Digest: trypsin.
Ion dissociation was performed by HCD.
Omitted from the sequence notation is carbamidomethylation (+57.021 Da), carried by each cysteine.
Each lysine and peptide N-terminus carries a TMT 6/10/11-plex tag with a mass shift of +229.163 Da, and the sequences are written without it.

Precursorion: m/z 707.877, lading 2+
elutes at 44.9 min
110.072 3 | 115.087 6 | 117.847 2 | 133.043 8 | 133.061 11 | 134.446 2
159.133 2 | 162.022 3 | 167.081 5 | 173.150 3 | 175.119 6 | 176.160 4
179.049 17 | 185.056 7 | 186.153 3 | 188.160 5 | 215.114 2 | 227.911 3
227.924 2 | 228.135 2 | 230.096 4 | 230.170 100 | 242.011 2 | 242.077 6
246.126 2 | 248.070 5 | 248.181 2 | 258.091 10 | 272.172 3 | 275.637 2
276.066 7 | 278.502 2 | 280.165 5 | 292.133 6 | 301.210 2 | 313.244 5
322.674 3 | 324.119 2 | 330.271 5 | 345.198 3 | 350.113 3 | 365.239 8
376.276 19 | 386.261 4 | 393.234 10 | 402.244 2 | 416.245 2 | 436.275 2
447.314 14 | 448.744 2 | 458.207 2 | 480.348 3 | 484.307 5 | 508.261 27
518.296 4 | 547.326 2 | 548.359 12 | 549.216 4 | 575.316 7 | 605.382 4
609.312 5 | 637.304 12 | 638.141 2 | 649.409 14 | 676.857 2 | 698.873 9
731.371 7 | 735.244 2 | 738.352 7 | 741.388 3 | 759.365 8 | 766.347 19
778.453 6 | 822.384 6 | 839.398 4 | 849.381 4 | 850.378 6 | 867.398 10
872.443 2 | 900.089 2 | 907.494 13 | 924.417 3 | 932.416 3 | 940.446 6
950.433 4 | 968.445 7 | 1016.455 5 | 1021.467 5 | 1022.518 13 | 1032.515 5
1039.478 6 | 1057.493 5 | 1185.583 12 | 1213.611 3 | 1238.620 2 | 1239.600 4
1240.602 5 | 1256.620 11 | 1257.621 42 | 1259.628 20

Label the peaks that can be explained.
mz,ion
230.170,intact tag
508.261,b2
766.347,b4
376.276,y1
649.409,y4
447.314,y2
1022.518,y7
907.494,y6
637.304,b3
548.359,y3
867.398,b5
393.234,b1
698.873,p-H2O 2+
365.239,a1
738.352,a4
968.445,b6
778.453,y5
1039.478,b7
940.446,a6
609.312,a3
1021.467,b7-H2O
950.433,b6-H2O
839.398,a5
849.381,b5-H2O

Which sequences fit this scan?
YDEETTAK (almost certain, 99%)

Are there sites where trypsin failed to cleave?
None present.